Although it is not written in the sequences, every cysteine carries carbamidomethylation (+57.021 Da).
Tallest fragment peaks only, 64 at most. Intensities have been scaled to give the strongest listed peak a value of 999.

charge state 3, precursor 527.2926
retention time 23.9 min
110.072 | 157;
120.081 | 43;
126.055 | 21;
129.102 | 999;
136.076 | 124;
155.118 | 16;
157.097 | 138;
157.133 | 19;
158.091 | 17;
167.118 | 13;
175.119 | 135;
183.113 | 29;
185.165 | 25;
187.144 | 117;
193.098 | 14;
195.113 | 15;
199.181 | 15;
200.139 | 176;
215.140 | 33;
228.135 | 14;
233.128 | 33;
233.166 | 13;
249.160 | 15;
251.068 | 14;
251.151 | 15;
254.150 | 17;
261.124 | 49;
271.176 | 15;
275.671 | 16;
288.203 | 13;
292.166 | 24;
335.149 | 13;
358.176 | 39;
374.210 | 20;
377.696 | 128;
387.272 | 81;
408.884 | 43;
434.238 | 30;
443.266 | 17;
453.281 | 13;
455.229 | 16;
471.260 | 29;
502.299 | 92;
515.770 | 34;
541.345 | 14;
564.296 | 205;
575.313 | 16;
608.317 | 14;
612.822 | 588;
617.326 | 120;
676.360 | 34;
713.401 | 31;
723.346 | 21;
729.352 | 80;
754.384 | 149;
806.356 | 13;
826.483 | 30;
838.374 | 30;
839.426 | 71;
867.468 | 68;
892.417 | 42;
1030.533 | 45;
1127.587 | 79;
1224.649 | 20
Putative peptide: GVAKPPYLHDDVIR 99%
Modifications: none | Elemental formula: C72H114N20O20 | Theoretical neutral mass: 1578.8518 Da | Protein: Uncharacterized protein (MXAN_1147, Q1DD66) | Species: Myxococcus xanthus | Neutral mass: 1578.856 Da | Order taken from the database: G1-V2
Interpreted peaks: immonium H (110.072), a2 (129.102), immonium Y (136.076), b2 (157.097), y1-NH3 (158.091), internal-PP-CO (167.118), y1 (175.119), internal-PP (195.113), a3 (200.139), b3 (228.135), internal-PY-CO (233.128), internal-LH (251.151), internal-PY (261.124), y2-NH3 (271.176), b6²⁺ (275.671), y2 (288.203), internal-PPY (358.176), internal-PYL (374.210), y6²⁺ (377.696), y3 (387.272), y7²⁺ (434.238), b5 (453.281), internal-PPYL (471.260), y4 (502.299), y8²⁺ (515.770), y9²⁺ (564.296), internal-PPYLH (608.317), y10²⁺ (612.822), y5 (617.326), b7 (713.401), internal-PPYLHD (723.346), y6 (754.384), b8 (826.483), y7 (867.468), y8 (1030.533), y9 (1127.587), y10 (1224.649)

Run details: This sample is of Myxococcus xanthus DK 1622 origin. Conditions of this sample: strain: DK1622 derivative. Enzyme: trypsin. The instrument in this experiment was Q Exactive.